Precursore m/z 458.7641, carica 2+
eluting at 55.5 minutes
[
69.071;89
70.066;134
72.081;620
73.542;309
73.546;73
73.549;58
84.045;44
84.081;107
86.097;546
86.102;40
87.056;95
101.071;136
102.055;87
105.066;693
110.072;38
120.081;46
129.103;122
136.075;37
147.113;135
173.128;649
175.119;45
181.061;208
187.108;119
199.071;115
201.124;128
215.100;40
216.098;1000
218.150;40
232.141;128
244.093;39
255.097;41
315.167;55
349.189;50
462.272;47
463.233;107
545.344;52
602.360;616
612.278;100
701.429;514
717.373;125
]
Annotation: 175.119 y(1) +R, 232.141 y(2) +G, 545.344 y(5) +SII, 602.360 y(6) +G, 701.429 y(7) +V, 216.098 b(2) +SQ, 315.167 b(3) +V, 199.071 b(2)-NH3, 173.128 int SI-CO, 201.124 int SI, 72.081 imm. V, 84.045 imm. Q-NH3, 86.097 imm. L/I, 101.071 imm. Q
Peptide: SQVGSIIGR
Assignment confidence: almost certain, 99%
Modified residues: none; Monoisotopic mass: 915.5138 Da; Error: -0.1 ppm; Backbone bonds with an ion: 5 of 8; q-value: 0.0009; Protein's organism: Nematostella vectensis; Residues the ladder does not order: S1-Q2, S5-I7

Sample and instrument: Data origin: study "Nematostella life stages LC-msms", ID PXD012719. The biological material was derived from Nematostella vectensis. The digest was prepared with trypsin. Spectra were recorded on Q Exactive using HCD fragmentation.